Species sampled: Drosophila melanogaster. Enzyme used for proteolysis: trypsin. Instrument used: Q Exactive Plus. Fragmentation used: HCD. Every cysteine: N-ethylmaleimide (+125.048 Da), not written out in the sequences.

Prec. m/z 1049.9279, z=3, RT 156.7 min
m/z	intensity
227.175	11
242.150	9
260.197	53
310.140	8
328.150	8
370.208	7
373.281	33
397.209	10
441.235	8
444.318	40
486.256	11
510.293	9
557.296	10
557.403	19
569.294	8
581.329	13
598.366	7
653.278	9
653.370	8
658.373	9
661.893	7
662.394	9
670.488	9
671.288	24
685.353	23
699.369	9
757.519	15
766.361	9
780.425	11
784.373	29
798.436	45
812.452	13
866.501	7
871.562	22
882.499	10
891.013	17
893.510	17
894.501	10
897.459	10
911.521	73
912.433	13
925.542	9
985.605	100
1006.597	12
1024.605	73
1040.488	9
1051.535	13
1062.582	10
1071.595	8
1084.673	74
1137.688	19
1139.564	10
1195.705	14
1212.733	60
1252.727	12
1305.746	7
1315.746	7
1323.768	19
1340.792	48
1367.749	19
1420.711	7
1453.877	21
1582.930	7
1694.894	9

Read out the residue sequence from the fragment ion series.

The neutral mass of the precursor (m/z 1049.9279, 3+) is 3146.762 Da.

From a start of water plus a proton (19.018), the y ions read from the C-terminal end:
y2 260.197: +241.179 = a mass that would fit K + L/I
y3 373.281: +113.084 = L/I
y4 444.318: +71.037 = A
y5 557.403: +113.085 = L/I
y6 670.488: +113.085 = L/I
y7 757.519: +87.031 = S
y8 871.562: +114.043 = N
y9 985.605: +114.043 = N
y10 1084.673: +99.068 = V
y11 1212.733: +128.060 = Q
y12 1340.792: +128.059 = Q
y13 1453.877: +113.085 = L/I
y14 1582.930: +129.053 = E
What remains between the final y ion and the whole peptide (MH+)? 1564.84 = residues not identified by this step

b ladder (N-terminus first), start = proton (1.007):
b 486.256: +485.249 = residues not identified by this step
b 557.296: +71.040 = A
b 685.353: +128.057 = Q
b 798.436: +113.083 = L/I
b 911.521: +113.085 = L/I
b 1024.605: +113.084 = L/I
b 1137.688: +113.083 = L/I
b 1252.727: +115.039 = D
b 1367.749: +115.022 = D
b 1694.894: +327.145 = a mass that would fit C(+125.05) + V

From b 1367.749, y 1582.930 and the neutral mass: 198.10 = a mass that would fit P + T

The steps fix [485.249]AQLLLLDD[198.10]ELQQVNNSLLAL[241.179], where a mass stands for residues that they leave open. Each L may be isoleucine.

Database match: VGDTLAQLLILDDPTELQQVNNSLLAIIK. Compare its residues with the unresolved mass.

VGDTL weighs 485.249, for the gap of 485.249.
PT weighs 198.100, for the gap of 198.10.
IK weighs 241.179, for the gap of 241.179.
Its calculated mass is 3146.744 Da, and the precursor gives 3146.762.

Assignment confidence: secure, 99%
What each peak is: 227.18 [internal LL], 242.15 [internal QL], 260.20 [y2], 310.14 [internal PTE-H2O], 328.15 [internal PTE], 370.21 [internal LQQ], 373.28 [y3], 441.24 [internal PTEL], 444.32 [y4], 486.26 [b5], 557.30 [b6], 557.40 [y5], 569.29 [internal PTELQ], 661.89 [y12-H2O²⁺], 662.39 [y12-H2O²⁺ M+1], 670.49 [y6], 685.35 [b7], 757.52 [y7], 780.43 [b8-H2O], 798.44 [b8], 871.56 [y8], 882.50 [y16-NH3²⁺], 891.01 [y16²⁺], 893.51 [b9-H2O], 894.50 [b9-NH3], 911.52 [b9], 985.61 [y9], 1006.60 [b10-H2O], 1024.61 [b10], 1062.58 [y19²⁺], 1084.67 [y10], 1137.69 [b11], 1195.71 [y11-NH3], 1212.73 [y11], 1252.73 [b12], 1323.77 [y12-NH3], 1340.79 [y12], 1367.75 [b13], 1453.88 [y13], 1582.93 [y14], 1694.89 [b16]